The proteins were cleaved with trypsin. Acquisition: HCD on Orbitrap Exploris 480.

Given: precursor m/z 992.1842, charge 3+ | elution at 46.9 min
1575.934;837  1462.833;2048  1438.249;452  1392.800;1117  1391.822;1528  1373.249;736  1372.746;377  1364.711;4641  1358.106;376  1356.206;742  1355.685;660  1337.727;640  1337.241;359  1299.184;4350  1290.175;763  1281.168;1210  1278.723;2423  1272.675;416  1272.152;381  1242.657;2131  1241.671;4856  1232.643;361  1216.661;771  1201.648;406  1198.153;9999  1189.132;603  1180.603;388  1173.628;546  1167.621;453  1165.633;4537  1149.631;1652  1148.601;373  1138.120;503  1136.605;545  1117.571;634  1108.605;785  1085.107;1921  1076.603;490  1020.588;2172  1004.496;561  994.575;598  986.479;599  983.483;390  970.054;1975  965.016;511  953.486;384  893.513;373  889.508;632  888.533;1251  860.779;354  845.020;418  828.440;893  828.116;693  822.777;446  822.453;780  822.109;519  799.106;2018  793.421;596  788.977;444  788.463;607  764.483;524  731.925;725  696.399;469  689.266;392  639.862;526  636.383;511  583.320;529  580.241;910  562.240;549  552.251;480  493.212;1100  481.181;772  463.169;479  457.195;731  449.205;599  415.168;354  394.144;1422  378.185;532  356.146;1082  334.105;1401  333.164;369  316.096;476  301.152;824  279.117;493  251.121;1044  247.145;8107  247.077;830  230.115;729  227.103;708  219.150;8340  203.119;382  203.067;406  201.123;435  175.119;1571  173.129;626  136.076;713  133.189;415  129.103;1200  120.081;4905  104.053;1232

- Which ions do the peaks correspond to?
  y1+ +R (175.12); y5+ (636.38); y6+ +K (764.48); y7+ +E (893.51); y8+ +T (994.58); y9+ +N (1108.61); y10+ +G (1165.63); y10++ (583.32); y11+ +I (1278.72); y11++ (639.86); y12+ +L (1391.82); y12++ (696.40); y13+ +A (1462.83); y13++ (731.93); y14+ +L (1575.93); y14++ (788.46); y15++ +L (845.02); y16++ +S (888.53); y17++ +Y (970.05); y18++ +T (1020.59); y19++ +E (1085.11); y20++ +E (1149.63); y21++ +P (1198.15); y22++ +S (1241.67); y23++ +D (1299.18); y24++ +M (1364.71); y25++ +F (1438.25); b2+ +VF (247.15); b3+ +M (378.19); b4+ +D (493.21); b5+ +S (580.24); y10-NH3+ (1148.60); y19-NH3++ (1076.60); y21-H2O++ (1189.13); y22-H2O++ (1232.64); y23-H2O++ (1290.18); y24-H2O++ (1355.69); y24-NH3++ (1356.21); b5-H2O+ (562.24); a2+ (219.15); a5+ (552.25); int SL-CO (173.13); int SL (201.12); int DS (203.07); int PE (227.10); int MD (247.08); int FM-CO (251.12); int FM (279.12); int MDS-H2O (316.10); int MDS (334.11); int PEE (356.15); int FMD (394.14); int PEET (457.20); M immonium (104.05); F immonium (120.08); Y immonium (136.08)

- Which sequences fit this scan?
  VFMDSPEETYSLLALIGNTEKYAVKR (high)

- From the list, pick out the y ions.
  y1, y5, y6, y7, y8, y9, y10, y11, y12, y13, y14, y15, y16, y17, y18, y19, y20, y21, y22, y23, y24 and y25.